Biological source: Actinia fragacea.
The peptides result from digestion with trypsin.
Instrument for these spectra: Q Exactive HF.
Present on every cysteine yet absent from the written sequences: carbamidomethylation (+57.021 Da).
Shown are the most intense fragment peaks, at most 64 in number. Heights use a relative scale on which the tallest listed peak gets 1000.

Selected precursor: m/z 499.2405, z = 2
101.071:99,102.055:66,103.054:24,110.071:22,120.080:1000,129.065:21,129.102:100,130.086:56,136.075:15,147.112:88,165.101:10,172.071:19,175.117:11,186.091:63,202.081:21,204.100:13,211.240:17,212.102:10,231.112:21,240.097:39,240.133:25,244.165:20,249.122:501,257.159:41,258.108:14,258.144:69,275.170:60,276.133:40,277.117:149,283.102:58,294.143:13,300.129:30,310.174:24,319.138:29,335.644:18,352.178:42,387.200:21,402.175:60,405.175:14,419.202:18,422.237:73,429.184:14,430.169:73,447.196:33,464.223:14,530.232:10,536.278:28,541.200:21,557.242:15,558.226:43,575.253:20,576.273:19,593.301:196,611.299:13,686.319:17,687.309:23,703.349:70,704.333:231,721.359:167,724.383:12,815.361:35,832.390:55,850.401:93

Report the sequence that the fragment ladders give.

With a charge of 2+, the precursor at m/z 499.2405 amounts to 996.466 Da as a neutral molecule.

The y series is read from the C-terminus and starts from water plus a proton (19.018):
y1 147.112: +128.094 = K
y2 275.170: +128.058 = Q
y3 422.237: +147.067 = F
y4 536.278: +114.041 = N
y5 593.301: +57.023 = G
y6 721.359: +128.058 = Q
y7 850.401: +129.042 = E
How far from the last y ion to MH+? 147.07 = F

b ions, from the N-terminus, starting at a proton (1.007):
b2 277.117: +276.110 = a gap consistent with E + F
b3 405.175: +128.058 = Q

The spectrum is assigned to FEQGNFQK, calculated mass 996.466 Da.

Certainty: 0.99
Fragment annotation: imm. Q (101.071), imm. E (102.055), imm. F (120.080), y1-18 (129.102), y1-17 (130.086), y1 (147.112), int(GN) (172.071), int(EQ-18) (240.097), a2 (249.122), y2-18 (257.159), int(EQ) (258.108), y2-17 (258.144), y2 (275.170), int(FQ) (276.133), b2 (277.117), int(QGN) (300.129), int(GNF) (319.138), b3 (405.175), y3 (422.237), int(QGNF) (447.196), y4 (536.278), b5-18 (558.226), y5-17 (576.273), y5 (593.301), y6-17 (704.333), y6 (721.359), y7-18 (832.390), y7 (850.401)